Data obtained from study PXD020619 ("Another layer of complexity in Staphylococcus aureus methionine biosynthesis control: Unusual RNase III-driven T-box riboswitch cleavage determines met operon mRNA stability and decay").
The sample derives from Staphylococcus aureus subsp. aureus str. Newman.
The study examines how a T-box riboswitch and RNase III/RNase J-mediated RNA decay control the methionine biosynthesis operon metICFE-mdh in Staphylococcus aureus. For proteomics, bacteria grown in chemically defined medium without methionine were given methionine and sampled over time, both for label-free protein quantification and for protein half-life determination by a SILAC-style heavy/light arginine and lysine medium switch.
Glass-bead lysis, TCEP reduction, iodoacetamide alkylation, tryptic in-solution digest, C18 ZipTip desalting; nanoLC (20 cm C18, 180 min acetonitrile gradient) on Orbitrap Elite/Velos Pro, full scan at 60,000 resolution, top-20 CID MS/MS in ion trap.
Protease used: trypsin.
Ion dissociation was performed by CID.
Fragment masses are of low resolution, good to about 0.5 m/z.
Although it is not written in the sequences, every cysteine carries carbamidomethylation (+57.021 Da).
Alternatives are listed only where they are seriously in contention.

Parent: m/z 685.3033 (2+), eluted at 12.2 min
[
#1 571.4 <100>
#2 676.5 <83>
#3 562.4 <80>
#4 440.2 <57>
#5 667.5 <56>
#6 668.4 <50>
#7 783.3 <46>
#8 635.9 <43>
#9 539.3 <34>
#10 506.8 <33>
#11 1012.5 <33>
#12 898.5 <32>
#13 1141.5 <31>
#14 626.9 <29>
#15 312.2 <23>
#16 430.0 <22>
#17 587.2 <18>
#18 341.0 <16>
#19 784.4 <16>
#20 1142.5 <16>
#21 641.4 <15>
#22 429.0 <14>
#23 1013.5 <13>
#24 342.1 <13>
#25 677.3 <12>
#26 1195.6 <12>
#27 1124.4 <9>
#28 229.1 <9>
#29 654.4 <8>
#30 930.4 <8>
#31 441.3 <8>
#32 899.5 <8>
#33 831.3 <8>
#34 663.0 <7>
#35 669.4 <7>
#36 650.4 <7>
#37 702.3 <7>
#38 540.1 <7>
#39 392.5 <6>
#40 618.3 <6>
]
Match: VEENDDEVQHR
Conf.: 99%
Modifications: none
Calculated monoisotopic mass: 1368.5906 Da
Matched intensity: 84%
Protein match: HTH cro/C1-type domain-containing protein (NWMN_0266, A0A0H3K604)
Protein positions: 135-145
Taxon: Staphylococcus aureus
Measured neutral mass: 1368.592 Da
Peptide ends: one end was not made by the enzyme
Annotation: 229.1 [b(2)]; 312.2 [y(2)]; 392.5 [y(6)^2+]; 440.2 [y(3)]; 441.3 [y(3) 13C]; 506.8 [y(8)^2+]; 539.3 [y(4)]; 540.1 [y(4) 13C]; 562.4 [y(9)-H2O^2+]; 571.4 [y(9)^2+]; 587.2 [b(5)]; 626.9 [y(10)-H2O^2+]; 635.9 [y(10)^2+]; 650.4 [y(5)-H2O]; 668.4 [y(5)]; 669.4 [y(5) 13C]; 676.5 [parent-H2O^2+]; 677.3 [parent-NH3^2+]; 702.3 [b(6)]; 783.3 [y(6)]; 784.4 [y(6) 13C]; 831.3 [b(7)]; 898.5 [y(7)]; 899.5 [y(7) 13C]; 930.4 [b(8)]; 1012.5 [y(8)]; 1013.5 [y(8) 13C]; 1124.4 [y(9)-NH3]; 1141.5 [y(9)]; 1142.5 [y(9) 13C]; 1195.6 [b(10)]